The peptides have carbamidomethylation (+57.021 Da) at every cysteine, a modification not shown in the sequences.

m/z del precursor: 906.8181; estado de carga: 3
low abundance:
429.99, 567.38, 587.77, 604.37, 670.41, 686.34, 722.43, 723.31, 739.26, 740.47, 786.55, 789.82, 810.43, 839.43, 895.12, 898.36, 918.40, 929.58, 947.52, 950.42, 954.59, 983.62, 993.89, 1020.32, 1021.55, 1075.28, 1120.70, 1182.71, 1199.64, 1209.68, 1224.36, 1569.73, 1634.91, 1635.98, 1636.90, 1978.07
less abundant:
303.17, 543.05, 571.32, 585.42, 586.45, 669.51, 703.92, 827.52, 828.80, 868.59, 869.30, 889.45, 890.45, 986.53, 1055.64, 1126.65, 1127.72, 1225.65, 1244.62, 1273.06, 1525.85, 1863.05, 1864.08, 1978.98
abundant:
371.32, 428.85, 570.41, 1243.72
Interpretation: DRAHLESVLWQAIDIDDRPTVIR [99%]
Mass error: +2.8 ppm; Matched intensity: 31%; Protein: 1-deoxy-D-xylulose-5-phosphate synthase (dxs, U1FGB3); Protein's organism: Cutibacterium granulosum; Observed mass: 2717.432 Da; Order not shown by the fragments: A3-E6, S7-L9, W10-A12, I15-D16, P19-I22
Annotated peaks: 371.32 is y6++; 428.85 is y7++; 543.05 is y9++; 567.38 is y5-H2O+; 585.42 is y5+; 703.92 is b12++; 722.43 is b6+; 839.43 is y7-NH3+; 868.59 is y22+++; 954.59 is y8-NH3+; 1021.55 is b9+; 1182.71 is y10-NH3+; 1199.64 is y10+; 1224.36 is y21++; 1273.06 is b22++; 1634.91 is b14+; 1635.98 is b14+ isotope; 1863.05 is b16+; 1864.08 is b16+ isotope; 1978.07 is b17+

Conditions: Origin (species): Cutibacterium granulosum DSM 20700. The protease here was trypsin. Fragmentation by CID; spectra measured on Orbitrap Fusion Lumos. Fragment masses are of low resolution, good to about 0.5 m/z.